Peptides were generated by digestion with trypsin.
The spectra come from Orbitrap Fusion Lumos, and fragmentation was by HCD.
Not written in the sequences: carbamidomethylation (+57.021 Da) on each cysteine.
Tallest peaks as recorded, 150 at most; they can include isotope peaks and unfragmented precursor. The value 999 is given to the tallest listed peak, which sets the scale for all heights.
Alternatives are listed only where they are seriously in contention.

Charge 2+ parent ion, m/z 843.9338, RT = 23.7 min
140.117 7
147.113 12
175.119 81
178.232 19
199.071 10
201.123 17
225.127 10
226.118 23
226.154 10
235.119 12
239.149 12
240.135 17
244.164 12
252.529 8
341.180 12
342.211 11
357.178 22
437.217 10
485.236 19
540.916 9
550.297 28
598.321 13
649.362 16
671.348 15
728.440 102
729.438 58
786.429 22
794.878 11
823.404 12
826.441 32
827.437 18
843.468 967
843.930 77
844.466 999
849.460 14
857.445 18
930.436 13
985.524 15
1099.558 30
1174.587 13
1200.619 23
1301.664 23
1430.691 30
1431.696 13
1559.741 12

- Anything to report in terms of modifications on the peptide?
  No modifications to list.

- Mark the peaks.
  y1 175.119
b2-H2O 239.149
b2-NH3 240.135
y3 437.217
y4 550.297
y5 649.362
y6 786.429
precursor²⁺ 843.930
y8 985.524
y9 1099.558
y10 1200.619
y11 1301.664
y12 1430.691
y12 isotope 1431.696

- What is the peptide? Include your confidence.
  KQETTNQAHVLFDR
Confidence in the match: 99%
Also possible: -

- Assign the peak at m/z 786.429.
  That peak, m/z 786.429, is y6: the last 6 residues (HVLFDR), charge 1+.

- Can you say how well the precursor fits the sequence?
  Compared with the calculated m/z (843.9315), the error amounts to +2.7 ppm.

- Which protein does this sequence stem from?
  [F-actin]-monooxygenase MICAL3 (Mical3, Q8CJ19), residues 5 to 18.

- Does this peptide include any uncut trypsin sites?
  The peptide has 1, after K1.